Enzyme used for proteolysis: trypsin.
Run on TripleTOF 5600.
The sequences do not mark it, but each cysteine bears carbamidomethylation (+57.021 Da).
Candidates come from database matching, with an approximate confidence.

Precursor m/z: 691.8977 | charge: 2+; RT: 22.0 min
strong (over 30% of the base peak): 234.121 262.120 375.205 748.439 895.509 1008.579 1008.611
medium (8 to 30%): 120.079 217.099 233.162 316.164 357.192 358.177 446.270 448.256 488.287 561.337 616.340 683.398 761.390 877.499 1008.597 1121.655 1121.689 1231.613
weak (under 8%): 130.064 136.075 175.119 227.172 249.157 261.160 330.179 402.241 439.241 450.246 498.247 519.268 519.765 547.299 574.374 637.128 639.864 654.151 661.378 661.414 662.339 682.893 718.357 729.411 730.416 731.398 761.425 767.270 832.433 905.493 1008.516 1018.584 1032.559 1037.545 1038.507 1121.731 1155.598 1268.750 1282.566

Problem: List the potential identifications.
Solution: NFLLFSSKTAVR
Conf.: very strong

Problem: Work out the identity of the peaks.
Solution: immonium F = 120.079 | y1 = 175.119 | a2 = 234.121 | internal-FL = 261.160 | b2 = 262.120 | b3-H2O = 357.192 | b3-NH3 = 358.177 | b3 = 375.205 | y8-H2O++ = 439.241 | y4 = 446.270 | y8++ = 448.256 | b4 = 488.287 | y10++ = 561.337 | y5 = 574.374 | prec-H2O++ = 682.893 | y7-H2O = 730.416 | y7-NH3 = 731.398 | y7 = 748.439 | y8-H2O = 877.499 | y8 = 895.509 | y9 = 1008.579 | y10 = 1121.655 | y11 = 1268.750

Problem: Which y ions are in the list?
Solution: y1, y4, y5, y7, y8, y9, y10 and y11.

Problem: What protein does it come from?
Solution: Low-density lipoprotein receptor-related protein 2 (Lrp2, P98158, Rattus norvegicus), residues 708 to 719 (shared; other genes: 1).